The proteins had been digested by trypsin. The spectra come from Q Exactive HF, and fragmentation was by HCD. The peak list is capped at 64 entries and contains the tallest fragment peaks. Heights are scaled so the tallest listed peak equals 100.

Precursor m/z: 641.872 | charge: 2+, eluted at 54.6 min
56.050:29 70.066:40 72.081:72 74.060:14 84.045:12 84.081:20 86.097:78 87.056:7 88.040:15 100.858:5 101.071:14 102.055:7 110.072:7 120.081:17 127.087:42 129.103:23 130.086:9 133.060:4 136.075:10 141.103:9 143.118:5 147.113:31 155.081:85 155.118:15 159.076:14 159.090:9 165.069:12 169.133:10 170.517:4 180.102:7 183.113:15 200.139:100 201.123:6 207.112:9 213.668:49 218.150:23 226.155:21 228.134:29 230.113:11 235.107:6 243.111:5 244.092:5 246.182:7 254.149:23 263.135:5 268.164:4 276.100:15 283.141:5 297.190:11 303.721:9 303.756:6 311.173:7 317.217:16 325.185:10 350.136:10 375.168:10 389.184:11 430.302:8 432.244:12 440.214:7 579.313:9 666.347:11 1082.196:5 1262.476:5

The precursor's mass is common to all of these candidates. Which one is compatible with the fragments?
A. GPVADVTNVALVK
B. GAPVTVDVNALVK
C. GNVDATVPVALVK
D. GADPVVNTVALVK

A.

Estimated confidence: high
Ion assignments:
imm P	70.066
imm V	72.081
imm T	74.060
imm K-NH3	84.081
imm L/I	86.097
imm N	87.056
imm D	88.040
a2	127.087
y1-H2O	129.103
y1-NH3	130.086
y1	147.113
b2	155.081
a3	226.155
y2	246.182
b3	254.149
internal-PVA	268.164
a4	297.190
b4	325.185
y4	430.302
b5	440.214
Likely interfering peptide: NIM[Oxidation]QLSFDVAK (2+, m/z 641.33): y2 218.150, b2 228.134, y3 317.217, b3 375.168, y4 432.244, y5 579.313, y6 666.347